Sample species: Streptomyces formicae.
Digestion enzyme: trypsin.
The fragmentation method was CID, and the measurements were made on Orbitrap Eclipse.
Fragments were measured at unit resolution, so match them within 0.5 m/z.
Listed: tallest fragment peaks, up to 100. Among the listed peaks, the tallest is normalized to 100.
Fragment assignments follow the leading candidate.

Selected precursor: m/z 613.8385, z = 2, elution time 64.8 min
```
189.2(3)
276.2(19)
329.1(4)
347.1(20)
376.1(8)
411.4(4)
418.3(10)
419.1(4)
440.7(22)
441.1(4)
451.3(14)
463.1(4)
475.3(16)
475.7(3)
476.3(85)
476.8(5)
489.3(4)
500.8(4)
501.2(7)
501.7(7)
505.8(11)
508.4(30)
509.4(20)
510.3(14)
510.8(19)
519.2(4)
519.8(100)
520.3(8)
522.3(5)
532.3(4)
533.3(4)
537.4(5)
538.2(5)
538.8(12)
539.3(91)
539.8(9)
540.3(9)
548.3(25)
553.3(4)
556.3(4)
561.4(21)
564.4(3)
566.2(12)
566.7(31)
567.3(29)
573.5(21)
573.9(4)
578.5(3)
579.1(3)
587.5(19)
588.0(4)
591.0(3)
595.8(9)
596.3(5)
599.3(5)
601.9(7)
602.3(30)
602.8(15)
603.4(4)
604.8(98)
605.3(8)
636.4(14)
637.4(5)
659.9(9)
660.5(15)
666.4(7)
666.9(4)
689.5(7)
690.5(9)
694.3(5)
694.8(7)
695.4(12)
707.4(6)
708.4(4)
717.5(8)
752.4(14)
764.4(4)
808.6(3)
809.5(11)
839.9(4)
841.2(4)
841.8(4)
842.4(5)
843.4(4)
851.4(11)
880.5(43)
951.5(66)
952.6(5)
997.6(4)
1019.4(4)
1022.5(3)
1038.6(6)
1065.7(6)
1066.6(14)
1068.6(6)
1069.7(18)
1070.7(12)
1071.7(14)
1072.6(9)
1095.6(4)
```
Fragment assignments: {"189.2": "y2", "276.2": "y3", "347.1": "y4", "475.3": "b2", "510.3": "y5", "532.3": "b3", "567.3": "y6", "604.8": "precursor-H2O 2+", "660.5": "b4", "695.4": "y7", "717.5": "b5", "752.4": "y8", "851.4": "y9", "880.5": "b6", "951.5": "b7", "952.6": "b7 M+1", "1038.6": "b8", "1095.6": "b9"}
Proposed sequence: [TMTpro]-AVGQGYASGL - 0.99
Modified residues: a TMTpro tag on the N-terminus
Chemical formula: C48[13C]7H88N12[15N]2O17
Calculated mass: 1225.6627 Da
Explained intensity: 29%
Bond coverage: 9 of 9
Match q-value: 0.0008
Measured neutral mass: 1225.662 Da